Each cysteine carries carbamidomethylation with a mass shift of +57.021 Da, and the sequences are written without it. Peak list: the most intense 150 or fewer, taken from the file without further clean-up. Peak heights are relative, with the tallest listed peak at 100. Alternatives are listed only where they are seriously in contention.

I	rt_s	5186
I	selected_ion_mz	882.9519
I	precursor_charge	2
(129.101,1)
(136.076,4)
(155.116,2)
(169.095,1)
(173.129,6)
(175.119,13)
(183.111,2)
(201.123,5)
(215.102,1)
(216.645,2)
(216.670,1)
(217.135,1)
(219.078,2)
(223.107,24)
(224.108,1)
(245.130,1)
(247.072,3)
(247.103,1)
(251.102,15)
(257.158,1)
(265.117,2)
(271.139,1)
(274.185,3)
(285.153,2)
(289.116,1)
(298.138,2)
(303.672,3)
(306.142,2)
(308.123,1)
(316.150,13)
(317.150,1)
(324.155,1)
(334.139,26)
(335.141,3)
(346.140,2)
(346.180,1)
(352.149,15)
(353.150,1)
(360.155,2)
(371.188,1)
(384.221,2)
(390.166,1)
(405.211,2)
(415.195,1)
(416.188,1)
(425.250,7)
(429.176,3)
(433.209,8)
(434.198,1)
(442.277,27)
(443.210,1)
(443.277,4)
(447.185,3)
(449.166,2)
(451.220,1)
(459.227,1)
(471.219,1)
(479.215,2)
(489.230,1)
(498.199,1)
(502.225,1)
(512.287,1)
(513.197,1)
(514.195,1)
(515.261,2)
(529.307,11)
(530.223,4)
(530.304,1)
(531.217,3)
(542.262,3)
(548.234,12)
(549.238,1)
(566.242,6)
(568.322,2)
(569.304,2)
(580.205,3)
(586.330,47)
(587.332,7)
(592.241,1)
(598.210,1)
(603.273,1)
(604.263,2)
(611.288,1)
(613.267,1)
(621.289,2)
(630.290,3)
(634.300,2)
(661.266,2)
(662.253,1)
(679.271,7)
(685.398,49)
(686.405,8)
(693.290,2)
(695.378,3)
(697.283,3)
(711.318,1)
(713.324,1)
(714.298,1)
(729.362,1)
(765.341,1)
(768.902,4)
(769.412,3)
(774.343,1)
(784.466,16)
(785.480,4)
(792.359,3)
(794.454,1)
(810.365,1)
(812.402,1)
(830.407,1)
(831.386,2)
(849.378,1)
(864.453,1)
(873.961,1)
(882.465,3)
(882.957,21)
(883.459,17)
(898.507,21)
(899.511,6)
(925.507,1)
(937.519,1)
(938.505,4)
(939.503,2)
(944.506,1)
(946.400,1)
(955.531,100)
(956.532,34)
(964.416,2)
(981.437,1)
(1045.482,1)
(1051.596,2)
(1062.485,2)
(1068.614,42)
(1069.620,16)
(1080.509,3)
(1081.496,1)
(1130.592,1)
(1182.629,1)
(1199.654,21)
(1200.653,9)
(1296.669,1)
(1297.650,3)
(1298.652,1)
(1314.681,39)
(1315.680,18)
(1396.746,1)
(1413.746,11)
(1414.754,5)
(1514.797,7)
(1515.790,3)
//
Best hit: SYTVDMLGNVVGSPAVR, probability 99%
Mods: none
Elemental formula: C76H125N21O25S
Mass error: +0.9 ppm
Protein: Aminopeptidase (pepC, A0AAX1K125)
Protein positions: 275-291
Neutral mass: 1763.889 Da
Matched peaks:
ion	m/z
imm(Y)	136.076
internal PA	169.095
internal TV-CO	173.129
y1+	175.119
internal TV-H2O	183.111
internal TV	201.123
internal VD	215.102
internal ML-CO	217.135
internal DM-CO	219.078
a2+	223.107
a2+ iso1	224.108
internal ML	245.130
internal DM	247.072
b2+	251.102
y2-NH3+	257.158
internal YT	265.117
internal GNV	271.139
y2+	274.185
internal LGN	285.153
internal TVD-H2O	298.138
internal TVD	316.150
internal TVD iso1	317.150
a3+	324.155
b3-H2O+	334.139
b3-H2O+ iso1	335.141
internal VDM	346.140
b3+	352.149
b3+ iso1	353.150
internal DML	360.155
y8-NH3++	384.221
y4-NH3+	425.250
b4-H2O+	433.209
y4+	442.277
y4+ iso1	443.277
b4+	451.220
internal VDML	459.227
internal YTVD	479.215
y5-NH3+	512.287
y5+	529.307
b5-H2O+	548.234
b5-H2O+ iso1	549.238
b5+	566.242
y6-H2O+	568.322
y6-NH3+	569.304
y6+	586.330
y6+ iso1	587.332
b6-H2O+	679.271
y7+	685.398
y7+ iso1	686.405
b6+	697.283
y8+	784.466
b7-H2O+	792.359
b7+	810.365
b8-H2O+	849.378
y9+	898.507
y9+ iso1	899.511
y10-H2O+	937.519
y10-NH3+	938.505
y10-NH3+ iso1	939.503
y10+	955.531
y10+ iso1	956.532
b9+	981.437
y11-NH3+	1051.596
b10-H2O+	1062.485
y11+	1068.614
y11+ iso1	1069.620
b10+	1080.509
y12-NH3+	1182.629
y12+	1199.654
y12+ iso1	1200.653
y13-H2O+	1296.669
y13-NH3+	1297.650
y13-NH3+ iso1	1298.652
y13+	1314.681
y13+ iso1	1315.680
y14+	1413.746
y14+ iso1	1414.754
y15+	1514.797
y15+ iso1	1515.790

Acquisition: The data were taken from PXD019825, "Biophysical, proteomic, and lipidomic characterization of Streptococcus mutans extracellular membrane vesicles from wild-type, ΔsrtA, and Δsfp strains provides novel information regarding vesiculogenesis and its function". Species of origin: Streptococcus mutans serotype C. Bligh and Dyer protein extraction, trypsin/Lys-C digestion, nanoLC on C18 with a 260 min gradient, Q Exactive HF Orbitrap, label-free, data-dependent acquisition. The sample: material: cytoplasmic membrane; medium: Terleckyj defined medium; genotype: wild type. Enzyme used for proteolysis: trypsin. Data acquired on Q Exactive HF.